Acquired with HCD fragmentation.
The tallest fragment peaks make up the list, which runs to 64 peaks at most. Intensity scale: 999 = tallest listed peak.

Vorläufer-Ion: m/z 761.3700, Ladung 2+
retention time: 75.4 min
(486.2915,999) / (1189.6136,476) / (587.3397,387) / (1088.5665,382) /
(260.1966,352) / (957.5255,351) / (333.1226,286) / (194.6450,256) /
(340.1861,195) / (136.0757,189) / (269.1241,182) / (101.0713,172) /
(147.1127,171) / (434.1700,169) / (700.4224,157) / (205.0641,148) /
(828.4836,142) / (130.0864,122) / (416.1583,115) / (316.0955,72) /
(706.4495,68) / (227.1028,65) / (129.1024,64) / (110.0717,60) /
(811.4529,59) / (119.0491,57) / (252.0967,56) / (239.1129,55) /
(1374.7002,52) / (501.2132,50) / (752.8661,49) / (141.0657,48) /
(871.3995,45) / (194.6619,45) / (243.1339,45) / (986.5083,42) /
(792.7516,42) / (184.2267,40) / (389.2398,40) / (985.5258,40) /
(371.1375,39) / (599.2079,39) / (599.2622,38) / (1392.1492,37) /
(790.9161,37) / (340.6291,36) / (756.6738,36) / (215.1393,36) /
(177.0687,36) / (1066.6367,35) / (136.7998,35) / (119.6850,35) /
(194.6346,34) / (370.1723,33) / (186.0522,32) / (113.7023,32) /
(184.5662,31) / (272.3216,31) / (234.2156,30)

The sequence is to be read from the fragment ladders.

The precursor m/z of 761.3700 at charge 2+ translates to a neutral mass of 1520.725 Da.

y ladder, read from the C-terminal end, beginning with water plus a proton (19.018):
y1 147.1127: +128.0949 = K
y2 260.1966: +113.0839 = L/I
y3 389.2398: +129.0432 = E
y4 486.2915: +97.0517 = P
y5 587.3397: +101.0482 = T
y6 700.4224: +113.0827 = L/I
y7 828.4836: +128.0612 = Q
y8 957.5255: +129.0419 = E
y9 1088.5665: +131.0410 = M
y10 1189.6136: +101.0471 = T
y12 1374.7002: +185.0866 = a gap that fits A + N, or G + Q (order open)
From: last y ion; to: whole peptide (MH+); difference: 147.03 = M(+15.99)

Beginning at a proton (1.007), read the b ions from the N-terminus:
b2 205.0641: +204.0568 = a gap that fits G + M(+15.99) (order open)
b3 333.1226: +128.0585 = Q
b4 434.1700: +101.0474 = T

b 205.0641 plus y 1374.7002 differs from the neutral mass plus two protons by 57.02 = G

Matched to M[Oxidation]GQTMEQLTPELK, 1520.721 Da calc. These steps cannot tell L from I.

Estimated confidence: high, 99%
Assignments: 486.2915 [y4]; 1189.6136 [y10]; 587.3397 [y5]; 1088.5665 [y9]; 260.1966 [y2]; 957.5255 [y8]; 333.1226 [b3]; 340.1861 [internal-PEL]; 269.1241 [b3-CH4SO]; 101.0713 [immonium Q]; 147.1127 [y1]; 434.1700 [b4]; 700.4224 [y6]; 205.0641 [b2]; 828.4836 [y7]; 130.0864 [y1-NH3]; 416.1583 [b4-H2O]; 316.0955 [b3-NH3]; 227.1028 [internal-PE]; 129.1024 [y1-H2O]; 811.4529 [y7-NH3]; 1374.7002 [y12]; 501.2132 [b5-CH4SO]; 141.0657 [b2-CH4SO]; 871.3995 [b8-CH4SO]; 243.1339 [internal-EL]; 389.2398 [y3]; 215.1393 [internal-LT]; 177.0687 [a2]; 370.1723 [b4-CH4SO]